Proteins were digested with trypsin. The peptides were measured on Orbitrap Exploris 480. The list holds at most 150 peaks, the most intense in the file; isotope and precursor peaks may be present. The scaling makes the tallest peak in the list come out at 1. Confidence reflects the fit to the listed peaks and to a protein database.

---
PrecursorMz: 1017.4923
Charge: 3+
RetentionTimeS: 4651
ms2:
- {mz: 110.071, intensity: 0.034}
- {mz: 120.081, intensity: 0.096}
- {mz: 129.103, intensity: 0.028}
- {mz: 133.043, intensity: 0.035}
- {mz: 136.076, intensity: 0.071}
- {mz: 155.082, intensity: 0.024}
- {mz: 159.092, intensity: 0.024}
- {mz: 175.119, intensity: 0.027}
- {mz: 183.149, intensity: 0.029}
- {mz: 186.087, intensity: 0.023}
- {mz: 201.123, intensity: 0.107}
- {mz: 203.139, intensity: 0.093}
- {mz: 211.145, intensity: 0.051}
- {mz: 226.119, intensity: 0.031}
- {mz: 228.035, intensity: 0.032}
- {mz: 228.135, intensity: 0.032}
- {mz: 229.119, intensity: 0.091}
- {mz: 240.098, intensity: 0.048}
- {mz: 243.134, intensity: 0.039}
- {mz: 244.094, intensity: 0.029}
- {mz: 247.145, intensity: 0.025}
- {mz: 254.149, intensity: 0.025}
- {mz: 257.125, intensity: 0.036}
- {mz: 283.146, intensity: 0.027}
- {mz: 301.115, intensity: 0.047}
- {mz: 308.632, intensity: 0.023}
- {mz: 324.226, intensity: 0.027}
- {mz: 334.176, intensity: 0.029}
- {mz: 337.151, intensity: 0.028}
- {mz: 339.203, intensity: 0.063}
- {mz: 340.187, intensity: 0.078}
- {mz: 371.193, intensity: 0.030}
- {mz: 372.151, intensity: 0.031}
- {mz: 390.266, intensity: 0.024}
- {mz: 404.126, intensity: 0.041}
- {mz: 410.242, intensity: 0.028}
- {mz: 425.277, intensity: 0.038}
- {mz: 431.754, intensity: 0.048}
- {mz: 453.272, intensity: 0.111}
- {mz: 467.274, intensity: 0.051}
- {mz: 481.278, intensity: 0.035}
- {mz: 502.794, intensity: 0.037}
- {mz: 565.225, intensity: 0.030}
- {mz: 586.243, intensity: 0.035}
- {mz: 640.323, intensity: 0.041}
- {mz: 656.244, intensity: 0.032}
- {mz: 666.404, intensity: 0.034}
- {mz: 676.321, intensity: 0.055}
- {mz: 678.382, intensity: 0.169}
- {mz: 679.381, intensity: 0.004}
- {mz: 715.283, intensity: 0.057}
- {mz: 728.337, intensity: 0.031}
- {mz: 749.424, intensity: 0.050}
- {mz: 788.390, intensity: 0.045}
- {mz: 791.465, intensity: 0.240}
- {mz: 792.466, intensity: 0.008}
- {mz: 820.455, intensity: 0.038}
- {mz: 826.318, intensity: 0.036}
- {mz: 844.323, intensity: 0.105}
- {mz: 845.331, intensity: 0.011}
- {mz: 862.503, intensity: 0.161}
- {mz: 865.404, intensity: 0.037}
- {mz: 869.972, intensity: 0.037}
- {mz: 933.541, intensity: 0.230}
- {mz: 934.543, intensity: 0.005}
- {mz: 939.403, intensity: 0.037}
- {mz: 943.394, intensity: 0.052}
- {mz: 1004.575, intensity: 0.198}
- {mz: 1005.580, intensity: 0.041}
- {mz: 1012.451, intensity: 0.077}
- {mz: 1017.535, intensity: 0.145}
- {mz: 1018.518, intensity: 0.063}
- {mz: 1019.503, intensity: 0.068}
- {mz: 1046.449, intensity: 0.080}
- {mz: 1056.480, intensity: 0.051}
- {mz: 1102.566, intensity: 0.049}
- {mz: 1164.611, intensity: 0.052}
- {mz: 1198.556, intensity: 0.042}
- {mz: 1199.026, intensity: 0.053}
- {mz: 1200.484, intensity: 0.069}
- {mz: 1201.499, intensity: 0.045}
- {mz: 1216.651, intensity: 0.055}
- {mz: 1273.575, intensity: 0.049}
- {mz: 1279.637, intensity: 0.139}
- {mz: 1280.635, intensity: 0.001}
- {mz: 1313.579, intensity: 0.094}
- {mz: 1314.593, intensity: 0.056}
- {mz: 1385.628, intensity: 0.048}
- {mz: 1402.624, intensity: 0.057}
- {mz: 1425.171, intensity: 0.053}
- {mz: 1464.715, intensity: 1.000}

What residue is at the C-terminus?
A (alanine).

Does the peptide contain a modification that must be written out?
Affirmative: carbamidomethylation on C11.

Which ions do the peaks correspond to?
203.139 y(2) +LA, 1046.449 y(8), 1273.575 y(10) +QV, 1402.624 y(11) +E, 211.145 b(2) +LP, 324.226 b(3) +I, 453.272 b(4) +E, 678.382 b(6) +PQ, 791.465 b(7) +I, 862.503 b(8) +A, 933.541 b(9) +A, 1004.575 b(10) +A, 1164.611 b(11) +C(cam), 1279.637 b(12) +D, 1464.715 b(14) +QG, 183.149 a(2), 425.277 a(4), 186.087 int(QG), 201.123 int(VE-CO), 226.119 int(PQ), 228.135 int(QV), 229.119 int(VE), 243.134 int(IE), 244.094 int(DQ), 257.125 int(QGA), 301.115 int(DQG), 339.203 int(PQI), 340.187 int(PIE), 371.193 int(IEQ), 372.151 int(DQGA), 404.126 int(C(cam)DQ), 410.242 int(PQIA), 481.278 int(PQIAA), 586.243 int(HWFD), 110.071 Imm-H, 120.081 Imm-F, 133.043 Imm-C(cam), 159.092 Imm-W, 679.381 b(6) isotope, 792.466 b(7) isotope, 934.543 b(9) isotope, 1005.580 b(10) isotope, 1280.635 b(12) isotope

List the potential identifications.
LPIEPQIAAAC(cam)DQGAIEQVEEHWFDLA (98%)